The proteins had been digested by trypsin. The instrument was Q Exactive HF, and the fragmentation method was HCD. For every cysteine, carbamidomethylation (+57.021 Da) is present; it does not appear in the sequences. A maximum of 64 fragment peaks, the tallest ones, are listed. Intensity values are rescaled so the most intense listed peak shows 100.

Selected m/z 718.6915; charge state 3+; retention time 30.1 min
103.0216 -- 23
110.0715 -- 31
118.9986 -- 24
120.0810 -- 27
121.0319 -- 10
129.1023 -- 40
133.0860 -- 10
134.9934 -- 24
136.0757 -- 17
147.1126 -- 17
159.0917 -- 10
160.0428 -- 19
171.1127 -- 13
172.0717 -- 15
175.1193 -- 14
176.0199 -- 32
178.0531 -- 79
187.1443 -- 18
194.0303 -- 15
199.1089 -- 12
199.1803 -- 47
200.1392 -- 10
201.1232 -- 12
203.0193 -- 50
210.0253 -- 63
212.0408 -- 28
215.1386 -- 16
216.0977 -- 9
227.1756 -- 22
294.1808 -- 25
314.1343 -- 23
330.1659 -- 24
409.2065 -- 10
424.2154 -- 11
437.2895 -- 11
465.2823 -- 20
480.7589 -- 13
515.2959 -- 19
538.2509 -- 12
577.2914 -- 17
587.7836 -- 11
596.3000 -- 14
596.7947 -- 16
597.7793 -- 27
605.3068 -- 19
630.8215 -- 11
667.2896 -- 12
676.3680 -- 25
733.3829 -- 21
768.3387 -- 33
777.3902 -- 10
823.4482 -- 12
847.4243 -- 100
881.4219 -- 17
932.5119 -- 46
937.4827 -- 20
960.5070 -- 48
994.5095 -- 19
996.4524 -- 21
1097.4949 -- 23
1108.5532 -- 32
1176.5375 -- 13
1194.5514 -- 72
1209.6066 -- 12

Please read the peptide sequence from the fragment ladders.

A neutral mass of 2153.053 Da follows from the precursor at m/z 718.6915 with charge 3+.

y series from the C-terminal end, starting value H2O + H+ (19.018):
y1 147.1126: +128.0948 = K
y2 294.1808: +147.0682 = F
y3 409.2065: +115.0257 = D
y4 538.2509: +129.0444 = E
y5 667.2896: +129.0387 = E
y6 768.3387: +101.0491 = T
y7 881.4219: +113.0832 = L/I
y8 996.4524: +115.0305 = D
y9 1097.4949: +101.0425 = T
y10 1194.5514: +97.0565 = P
Taking the last y ion from MH+ leaves 959.51 = a gap that this step does not resolve

Reading from the N-terminal end, the b series starts at a proton (1.007):
b? 577.2914: +576.2841 = a gap that this step does not resolve
b? 733.3829: +156.0915 = a mass that would fit R, or G + V
b? 847.4243: +114.0414 = N
b? 960.5070: +113.0827 = L/I

Sequence with mass gaps: [gap 576.2841][gap 156.0915]NLPTDLTEEDFK. Each L may be isoleucine.

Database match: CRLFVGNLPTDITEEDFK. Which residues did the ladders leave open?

- C(+57.02)RLF: calculated 576.284, observed 576.2841
- VG: calculated 156.090, observed 156.0915
Calculated mass 2153.046 Da; observed 2153.053 Da.

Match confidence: confident
Peaks accounted for: {"imm. F": 120.0810, "y1-H2O": 129.1023, "y1": 147.1126, "y2": 294.1808, "int. PTD": 314.1343, "b5-NH3^2": 330.1659, "y3": 409.2065, "b7^2": 424.2154, "b8^2": 480.7589, "y4": 538.2509, "b4": 577.2914, "y10^2": 597.7793, "y5": 667.2896, "b6": 733.3829, "y6": 768.3387, "b7": 847.4243, "y7": 881.4219, "a8": 932.5119, "b8": 960.5070, "y8": 996.4524, "y9": 1097.4949, "y10-H2O": 1176.5375, "y10": 1194.5514}